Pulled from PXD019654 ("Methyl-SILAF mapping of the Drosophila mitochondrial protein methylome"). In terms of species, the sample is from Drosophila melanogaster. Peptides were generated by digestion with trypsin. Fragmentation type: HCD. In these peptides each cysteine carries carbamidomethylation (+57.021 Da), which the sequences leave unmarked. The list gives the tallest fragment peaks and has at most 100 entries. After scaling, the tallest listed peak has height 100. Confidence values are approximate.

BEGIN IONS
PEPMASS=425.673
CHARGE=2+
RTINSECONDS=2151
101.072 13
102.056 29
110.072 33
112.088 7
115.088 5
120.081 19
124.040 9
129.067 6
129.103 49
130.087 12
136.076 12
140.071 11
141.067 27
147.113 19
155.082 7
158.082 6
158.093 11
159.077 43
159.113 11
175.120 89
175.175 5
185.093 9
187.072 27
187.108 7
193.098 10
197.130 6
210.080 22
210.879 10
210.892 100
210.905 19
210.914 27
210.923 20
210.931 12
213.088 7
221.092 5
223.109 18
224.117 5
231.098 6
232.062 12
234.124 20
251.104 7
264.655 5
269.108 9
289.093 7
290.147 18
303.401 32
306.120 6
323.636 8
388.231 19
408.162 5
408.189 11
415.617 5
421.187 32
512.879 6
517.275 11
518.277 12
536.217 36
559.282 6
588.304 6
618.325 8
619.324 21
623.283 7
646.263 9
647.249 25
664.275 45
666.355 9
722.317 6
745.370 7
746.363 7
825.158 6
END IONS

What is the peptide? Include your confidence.
GEQDMDR - 99%

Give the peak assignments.
175.120 (y1); 290.147 (y2); 421.187 (y3); 536.217 (y4); 664.275 (y5); 187.072 (b2); 158.093 (y1-NH3); 646.263 (y5-H2O); 647.249 (y5-NH3); 323.636 (y5-H2O^2+); 159.077 (a2); 101.072 (imm Q); 102.056 (imm E); 112.088 (imm R-NH3)